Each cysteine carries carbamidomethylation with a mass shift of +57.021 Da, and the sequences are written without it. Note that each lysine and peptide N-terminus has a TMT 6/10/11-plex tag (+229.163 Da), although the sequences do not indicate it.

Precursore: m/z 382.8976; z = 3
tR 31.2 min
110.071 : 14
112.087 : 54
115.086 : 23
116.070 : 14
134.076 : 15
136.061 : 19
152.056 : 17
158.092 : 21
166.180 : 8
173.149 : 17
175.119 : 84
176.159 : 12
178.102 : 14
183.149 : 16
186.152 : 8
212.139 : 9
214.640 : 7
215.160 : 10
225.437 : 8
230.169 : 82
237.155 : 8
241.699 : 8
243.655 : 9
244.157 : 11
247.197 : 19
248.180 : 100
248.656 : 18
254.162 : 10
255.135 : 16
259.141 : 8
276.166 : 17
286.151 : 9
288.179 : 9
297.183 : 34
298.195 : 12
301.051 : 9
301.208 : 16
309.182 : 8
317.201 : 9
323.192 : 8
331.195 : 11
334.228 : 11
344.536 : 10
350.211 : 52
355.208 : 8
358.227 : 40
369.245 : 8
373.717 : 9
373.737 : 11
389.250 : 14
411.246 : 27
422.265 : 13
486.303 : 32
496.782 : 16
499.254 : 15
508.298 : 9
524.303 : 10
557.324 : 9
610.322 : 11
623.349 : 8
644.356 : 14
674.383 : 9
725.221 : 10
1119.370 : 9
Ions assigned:
112.087  R-NH3 immonium
158.092  y1-NH3
175.119  y1
230.169  tag ion
237.155  b2++
243.655  y4++
259.141  y2-NH3
276.166  y2
317.201  b1
331.195  b4++
389.250  y3
486.303  y4
557.324  b3-NH3
644.356  b4-NH3
674.383  y6
Best match: SRTSPITR
Probability correct: 99%
Monoisotopic mass: 1145.6720 Da | Backbone bonds with an ion: 6 of 7 | Source protein: Serine/arginine repetitive matrix protein 2 (SRRM2, Q9UQ35) | Organism: Homo sapiens | Measured neutral mass: 1145.671 Da

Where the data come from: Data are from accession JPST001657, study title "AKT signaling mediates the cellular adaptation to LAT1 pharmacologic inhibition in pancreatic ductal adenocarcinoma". The material is from Homo sapiens. Proteins were cut into peptides with trypsin. MS used: Q Exactive.